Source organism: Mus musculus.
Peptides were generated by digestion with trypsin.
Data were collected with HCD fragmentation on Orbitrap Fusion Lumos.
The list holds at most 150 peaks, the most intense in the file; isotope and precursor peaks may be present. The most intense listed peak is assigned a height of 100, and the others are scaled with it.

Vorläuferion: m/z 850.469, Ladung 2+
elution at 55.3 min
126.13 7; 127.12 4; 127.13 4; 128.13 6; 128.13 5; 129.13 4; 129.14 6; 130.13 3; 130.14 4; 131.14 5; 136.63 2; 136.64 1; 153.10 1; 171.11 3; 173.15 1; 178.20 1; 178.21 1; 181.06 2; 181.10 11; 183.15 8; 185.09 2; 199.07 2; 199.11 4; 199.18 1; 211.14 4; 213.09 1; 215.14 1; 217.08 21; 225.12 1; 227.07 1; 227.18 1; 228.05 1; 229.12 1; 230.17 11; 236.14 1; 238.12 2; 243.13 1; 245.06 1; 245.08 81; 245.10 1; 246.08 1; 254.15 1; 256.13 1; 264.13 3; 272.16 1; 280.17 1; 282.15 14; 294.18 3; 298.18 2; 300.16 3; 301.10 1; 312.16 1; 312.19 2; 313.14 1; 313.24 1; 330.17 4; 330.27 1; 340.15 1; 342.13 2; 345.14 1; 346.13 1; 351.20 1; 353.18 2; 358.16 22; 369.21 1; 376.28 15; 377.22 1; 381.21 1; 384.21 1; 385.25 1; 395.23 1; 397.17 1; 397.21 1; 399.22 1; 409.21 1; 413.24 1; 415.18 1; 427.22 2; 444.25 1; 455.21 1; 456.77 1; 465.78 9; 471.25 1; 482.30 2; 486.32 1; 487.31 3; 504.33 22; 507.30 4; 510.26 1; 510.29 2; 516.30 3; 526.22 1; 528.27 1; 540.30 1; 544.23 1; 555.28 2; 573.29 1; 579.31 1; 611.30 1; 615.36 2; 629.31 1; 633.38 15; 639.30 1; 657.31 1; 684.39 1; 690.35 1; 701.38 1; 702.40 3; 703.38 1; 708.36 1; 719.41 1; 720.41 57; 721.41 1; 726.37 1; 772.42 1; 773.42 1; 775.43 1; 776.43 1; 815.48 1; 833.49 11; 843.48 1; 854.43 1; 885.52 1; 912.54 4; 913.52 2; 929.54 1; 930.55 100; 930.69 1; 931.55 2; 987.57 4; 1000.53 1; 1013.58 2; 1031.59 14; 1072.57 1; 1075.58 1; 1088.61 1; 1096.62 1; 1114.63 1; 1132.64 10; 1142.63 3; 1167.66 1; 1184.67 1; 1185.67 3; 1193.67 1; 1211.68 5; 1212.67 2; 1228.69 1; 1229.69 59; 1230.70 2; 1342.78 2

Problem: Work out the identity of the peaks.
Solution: y(6) (930.55); b(2) (245.08); y(9) (1229.69); y(4) (720.41); b(3) (358.16); y(2) (504.33); a(2) (217.08); y(1) (376.28); y(3) (633.38); int PTT-H2O (282.15); y(7) (1031.59); intact tag (230.17); int PT-H2O (181.10); y(5) (833.49); y(8) (1132.64); y(6)²⁺ (465.78); int LP-CO (183.15); tag reporter (126.13); tag reporter (128.13); tag reporter (129.14); y(9)-H2O (1211.68); tag reporter (131.14); tag reporter (128.13); tag reporter (129.13); a(3) (330.17); tag reporter (127.12); int LP (211.14); int PT (199.11); y(6)-H2O (912.54); tag reporter (127.13); y(7)-H2O²⁺ (507.30); tag reporter (130.14); y(2)-NH3 (487.31); tag reporter (130.13); y(4)-H2O (702.40); int PT-CO (171.11); int LPT-H2O (294.18); int PTT (300.16); y(7)²⁺ (516.30); y(6) 13C (931.55); y(7)-H2O (1013.58); int PISE (427.22); int PIS (298.18); y(10) (1342.78); y(6)-NH3 (913.52); int LPT (312.19); y(9)-NH3 (1212.67); int PISEQ (555.28); y(9) 13C (1230.70); int PTTPI (510.29); y(4)-NH3 (703.38); y(8)-H2O (1114.63); b(4) (471.25); y(2)-H2O (486.32); int IL-CO (199.18); b(3)-H2O (340.15); y(4) 13C (721.41); int TPIS (399.22); y(6)-H2O²⁺ (456.77); int PIS-H2O (280.17); b(2) 13C (246.08); int LPTT (413.24); y(5)-H2O (815.48); int SEQ (345.14); int IL (227.18); int EI-H2O (225.12); int EI (243.13); int EI-CO (215.14); int PTTP (397.21); b(2)-H2O (227.07)

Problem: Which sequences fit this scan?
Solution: DEILPTTPISEQK(tmt)
Confidence in the match: very strong, 99%
Competing matches: none found

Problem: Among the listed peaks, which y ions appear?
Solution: y1, y2, y3, y4, y5, y6, y7, y8, y9 and y10.

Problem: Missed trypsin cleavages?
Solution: No missed sites.

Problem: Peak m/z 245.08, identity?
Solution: The peak at m/z 245.08 belongs to b(2), i.e. the first 2 residues (DE), charge 1+.

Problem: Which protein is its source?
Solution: Small ribosomal subunit protein uS3 (Rps3, P62908), residues 215 to 227.